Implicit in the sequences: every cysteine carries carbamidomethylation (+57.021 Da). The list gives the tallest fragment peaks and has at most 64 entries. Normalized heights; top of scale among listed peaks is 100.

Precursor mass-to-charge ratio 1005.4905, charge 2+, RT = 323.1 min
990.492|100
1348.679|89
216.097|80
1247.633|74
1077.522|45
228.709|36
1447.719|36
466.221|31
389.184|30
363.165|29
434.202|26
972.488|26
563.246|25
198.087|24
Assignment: NTFAEVTGLSP(ox)GVTYYFK (prob. 35%)
Ion assignments: 990.492: y8 | 1348.679: y12 | 216.097: b2 | 1247.633: y11 | 1077.522: y9 | 363.165: b3 | 434.202: b4 | 972.488: y8-H2O | 563.246: b5 | 198.087: b2-H2O

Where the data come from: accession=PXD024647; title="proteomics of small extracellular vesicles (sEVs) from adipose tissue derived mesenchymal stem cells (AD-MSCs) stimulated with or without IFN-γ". Sampled organism(s): Homo sapiens. Experimental condition: strain: adipose tissue-derived mesenchymal stem cells (passage 4); material: small extracellular vesicles from culture supernatant; treatment: interferon gamma pre-conditioning; medium: serum-free advanced DMEM with GlutaMAX; time: 48 h conditioning; extract: ultracentrifugation-enriched small extracellular vesicles, tryptic digest. The protease here was trypsin. The mass spectrometer used for acquisition was Q Exactive HF.